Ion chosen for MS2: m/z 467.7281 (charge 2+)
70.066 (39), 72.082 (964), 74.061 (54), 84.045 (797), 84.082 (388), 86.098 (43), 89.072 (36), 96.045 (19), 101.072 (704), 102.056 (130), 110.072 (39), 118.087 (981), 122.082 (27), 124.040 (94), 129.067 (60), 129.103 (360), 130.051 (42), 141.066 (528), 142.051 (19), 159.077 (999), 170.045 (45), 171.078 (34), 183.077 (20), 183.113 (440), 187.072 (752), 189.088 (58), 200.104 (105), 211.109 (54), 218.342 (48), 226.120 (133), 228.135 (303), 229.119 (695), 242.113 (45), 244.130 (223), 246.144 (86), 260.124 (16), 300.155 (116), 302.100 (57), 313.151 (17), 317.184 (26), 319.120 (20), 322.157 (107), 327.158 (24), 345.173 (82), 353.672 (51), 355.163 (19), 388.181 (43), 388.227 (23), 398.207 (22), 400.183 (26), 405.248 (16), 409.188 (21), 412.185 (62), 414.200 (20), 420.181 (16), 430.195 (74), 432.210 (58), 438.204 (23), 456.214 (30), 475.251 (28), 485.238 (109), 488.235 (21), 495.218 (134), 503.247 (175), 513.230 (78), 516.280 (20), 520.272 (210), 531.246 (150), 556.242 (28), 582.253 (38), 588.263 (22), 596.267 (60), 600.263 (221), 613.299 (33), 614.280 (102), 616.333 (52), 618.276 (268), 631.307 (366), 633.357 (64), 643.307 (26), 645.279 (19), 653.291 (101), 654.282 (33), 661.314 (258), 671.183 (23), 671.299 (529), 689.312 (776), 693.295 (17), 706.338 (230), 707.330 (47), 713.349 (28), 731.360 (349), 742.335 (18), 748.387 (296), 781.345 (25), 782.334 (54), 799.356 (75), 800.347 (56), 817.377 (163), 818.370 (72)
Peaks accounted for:
- 118.087: y_1+ +V
- 246.144: y_2+ +Q
- 317.184: y_3+ +A
- 633.357: y_6+ +KTS
- 748.387: y_7+ +D
- 187.072: b_2+ +GE
- 302.100: b_3+ +D
- 430.195: b_4+ +K
- 531.246: b_5+ +T
- 618.276: b_6+ +S
- 689.312: b_7+ +A
- 817.377: b_8+ +Q
- 409.188: b_8++
- 228.135: y_2-H2O+
- 229.119: y_2-NH3+
- 300.155: y_3-NH3+
- 488.235: y_5-NH3+
- 616.333: y_6-NH3+
- 731.360: y_7-NH3+
- 412.185: b_4-H2O+
- 513.230: b_5-H2O+
- 600.263: b_6-H2O+
- 671.299: b_7-H2O+
- 799.356: b_8-H2O+
- 800.347: b_8-NH3+
- 400.183: b_8-H2O++
- 159.077: a_2+
- 503.247: a_5+
- 661.314: a_7+
- 171.078: int. TS-H2O
- 189.088: int. TS
- 200.104: int. AQ
- 242.113: int. TSA-H2O
- 244.130: int. DK
- 260.124: int. TSA
- 432.210: int. DKTS
- 72.082: immonium V
- 74.061: immonium T
- 84.045: immonium E-H2O
- 84.082: immonium K-NH3
- 101.072: immonium Q
- 102.056: immonium E
Proposed sequence: GEDKTSAQV
Estimated probability: 99%
Other contenders: none close
Modifications: none; Chemical formula: C37H63N11O17; Error: +1.4 ppm; Intensity explained: 72%; Bond coverage: 7 of 8; Source protein: von Willebrand factor A domain-containing protein 5A (VWA5A, O00534); Observed mass: 933.442 Da; Order taken from the database: G1-E2

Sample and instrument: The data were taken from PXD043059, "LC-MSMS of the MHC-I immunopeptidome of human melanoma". Species sampled: Homo sapiens. The sample: extract: MHC class I immunoprecipitated peptides. No protease step here; the peptides were measured undigested. These spectra were measured on orbitrap.